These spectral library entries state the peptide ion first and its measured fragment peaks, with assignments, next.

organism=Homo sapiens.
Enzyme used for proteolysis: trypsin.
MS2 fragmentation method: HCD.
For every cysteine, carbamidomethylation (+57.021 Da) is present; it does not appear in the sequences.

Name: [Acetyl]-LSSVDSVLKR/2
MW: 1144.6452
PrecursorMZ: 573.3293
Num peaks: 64
114.092 4
120.080 17
128.107 80 a_1
129.102 11
130.087 5
136.075 8
147.113 8
157.134 20
159.112 5
169.133 8
173.129 4
175.118 18 y_1
176.108 3
185.128 18
196.532 3
197.128 10
201.124 6
207.113 7
215.139 29 a_2
221.128 4
225.123 26 b_2-H2O
227.176 4
243.134 20 b_2
256.165 14
294.144 7
302.133 4 internal SVD
303.212 4 y_2
312.155 25 b_3-H2O
330.166 4 b_3
411.222 4 b_4-H2O
416.293 5 y_3
435.401 3
446.609 3
452.261 8 y_8++
485.072 3
495.782 13 y_9++
505.245 4
507.782 5
515.366 4 y_4
516.787 7
546.308 4
555.322 6
563.290 6
564.324 41 precursor-H2O++
576.273 11
602.396 22 y_5
659.377 5
689.351 13
717.424 61 y_6
759.427 7
776.388 26
816.492 30 y_7
889.467 11
891.406 6
903.525 100 y_8
935.059 3
941.350 3
945.531 7
960.507 17
990.558 68 y_9
1000.540 4
1004.475 3
1007.373 4
1143.128 3
Conf.: 99%

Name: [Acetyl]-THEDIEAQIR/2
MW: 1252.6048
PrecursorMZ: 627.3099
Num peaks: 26
110.072 50 Imm-H
114.238 6
136.076 10
173.737 9
175.120 17 y_1
227.861 8
239.110 11
261.091 15
263.115 19 b_2-H2O
267.110 12 internal HE
281.126 46 b_2
285.893 14
365.567 12
410.170 44 b_3
416.262 12 y_3
440.236 12
457.068 13
487.300 49 y_4
525.199 62 b_4
616.345 44 y_5
729.430 43 y_6
767.319 14 b_6
844.460 100 y_7
847.832 13
973.499 72 y_8
1197.218 16
Conf.: 90%

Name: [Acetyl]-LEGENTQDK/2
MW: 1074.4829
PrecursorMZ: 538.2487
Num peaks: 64
102.054 3 Imm-E
110.096 1
128.107 100 a_1
129.102 5 y_1-H2O
130.086 3 y_1-NH3
136.075 6
144.066 2
147.112 5 y_1
173.128 6
187.071 2 internal EG
187.144 2
201.124 4
211.143 6
216.098 2 internal NT
226.080 2 internal EN-H2O
229.155 2
237.122 3 y_4-H2O++
239.139 7
244.092 5 internal EN
257.149 28 a_2
262.138 7 y_2
267.133 5 b_2-H2O
285.143 11 b_2
294.142 2 y_5-H2O++
301.116 2 internal GEN
304.161 2
342.165 4 b_3
362.204 2
372.188 2 y_3-H2O
373.171 3 y_3-NH3
384.150 2
390.198 6 y_3
402.157 2
437.180 2
461.272 2
491.245 7 y_4
513.187 2
529.237 3 precursor-H2O++
562.244 2
588.254 2
589.329 2
605.285 10 y_5
645.293 2
700.350 2
709.282 3
710.281 5
717.383 2
734.327 6 y_6
756.317 2
773.341 4 y_7-H2O
774.332 3
791.350 90 y_7
792.338 2
808.192 2
808.334 3
809.346 6
860.364 3
873.347 6
902.379 12 y_8-H2O
910.397 2
920.393 45 y_8
930.380 1
962.398 2
974.394 4
Conf.: 99%